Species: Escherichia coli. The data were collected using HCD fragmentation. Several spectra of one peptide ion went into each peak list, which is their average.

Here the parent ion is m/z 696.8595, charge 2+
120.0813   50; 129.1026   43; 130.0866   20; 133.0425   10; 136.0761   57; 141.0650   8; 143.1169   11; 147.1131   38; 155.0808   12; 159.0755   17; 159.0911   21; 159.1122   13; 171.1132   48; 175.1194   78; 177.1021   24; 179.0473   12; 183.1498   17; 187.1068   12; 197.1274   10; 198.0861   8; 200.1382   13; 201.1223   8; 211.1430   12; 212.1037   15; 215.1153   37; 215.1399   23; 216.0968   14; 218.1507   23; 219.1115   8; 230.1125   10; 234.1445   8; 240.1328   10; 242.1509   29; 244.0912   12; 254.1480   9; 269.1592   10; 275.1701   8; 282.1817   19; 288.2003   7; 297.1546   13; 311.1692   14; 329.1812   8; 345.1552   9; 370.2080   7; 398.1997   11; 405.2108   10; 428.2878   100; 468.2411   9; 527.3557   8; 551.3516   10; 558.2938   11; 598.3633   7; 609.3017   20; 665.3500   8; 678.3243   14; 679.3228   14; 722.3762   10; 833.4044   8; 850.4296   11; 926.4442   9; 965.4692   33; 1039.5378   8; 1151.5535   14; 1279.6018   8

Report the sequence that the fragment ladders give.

The neutral mass is 1391.704 Da for the 2+ precursor at m/z 696.8595.

y series, C-terminal residue first, counted from water plus a proton (19.018):
y1 147.1131: +128.0953 = K
y2 218.1507: +71.0376 = A
y? 609.3017: +391.1510 = unidentified residues
y? 722.3762: +113.0745 = L/I
y? 850.4296: +128.0534 = Q
y? 965.4692: +115.0396 = D
y? 1151.5535: +186.0843 = a gap consistent with W, or S + V
y? 1279.6018: +128.0483 = a gap consistent with Q, or A + G
MH+ - last y ion: 113.11 = L/I

Reading from the N-terminal end, the b series starts at a proton (1.007):
b2 171.1132: +170.1059 = a gap consistent with A + V, or G + L/I
b3 242.1509: +71.0377 = A
b4 329.1812: +87.0303 = S

Joining the ladders at b 171.1132 and y 1279.6018: 57.00 = G
Joining the ladders at b 329.1812 and y 965.4692: 99.07 = V

Partial sequence: LGASVDQL{391.1510}AK. L stands for leucine or isoleucine, which have the same mass.

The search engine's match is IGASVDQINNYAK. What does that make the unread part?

391.1510: NNY, 391.149 by calculation
Total: 1391.704 Da calculated, 1391.704 Da from the precursor.

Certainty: near certain
Fragment assignments: 136.0761 imm. Y, 171.1132 b2, 129.1026 y1-18, 147.1131 y1, 965.4692 y8, 242.1509 b3, 218.1507 y2, 609.3017 y5, 130.0866 y1-17, 216.0968 internal GAS, 1151.5535 y10, 311.1692 b4-18, 200.1382 y2-18, 143.1169 a2, 850.4296 y7, 722.3762 y6, 833.4044 y7-17, 198.0861 internal GAS-18, 201.1223 y2-17, 329.1812 b4, 1279.6018 y12